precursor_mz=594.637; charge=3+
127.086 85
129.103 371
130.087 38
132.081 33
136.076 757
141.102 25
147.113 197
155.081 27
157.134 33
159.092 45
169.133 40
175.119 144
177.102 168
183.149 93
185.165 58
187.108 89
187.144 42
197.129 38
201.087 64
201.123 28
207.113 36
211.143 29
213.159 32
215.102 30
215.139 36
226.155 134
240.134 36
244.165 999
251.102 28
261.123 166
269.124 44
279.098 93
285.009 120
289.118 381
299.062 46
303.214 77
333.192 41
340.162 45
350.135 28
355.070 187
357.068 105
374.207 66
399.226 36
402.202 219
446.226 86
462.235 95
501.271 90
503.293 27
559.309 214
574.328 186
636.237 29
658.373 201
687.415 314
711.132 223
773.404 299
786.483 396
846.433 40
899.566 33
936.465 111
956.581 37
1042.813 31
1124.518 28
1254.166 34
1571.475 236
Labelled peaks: 244.165 [y2], 136.076 [imm Y], 129.103 [y1-H2O], 773.404 [y7], 559.309 [y5], 658.373 [y6], 147.113 [y1], 177.102 [a1], 226.155 [y2-H2O], 936.465 [y8], 462.235 [b3], 279.098 [internal YD], 446.226 [y4], 201.087 [internal AE], 185.165 [internal VL-CO], 333.192 [b2], 846.433 [b7], 130.087 [y1-NH3], 213.159 [internal VL], 215.102 [y4-NH3++], 201.123 [internal LS], 251.102 [internal YD-CO], 350.135 [internal AYD], 1124.518 [b9]
Sequences that fit:
1. (cam)-FKEIAEAYDVLSDPK, 70%
Precursor neutral mass: 1780.889 Da

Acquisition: The sample was taken from Schistosoma mansoni. The proteins were cleaved with trypsin.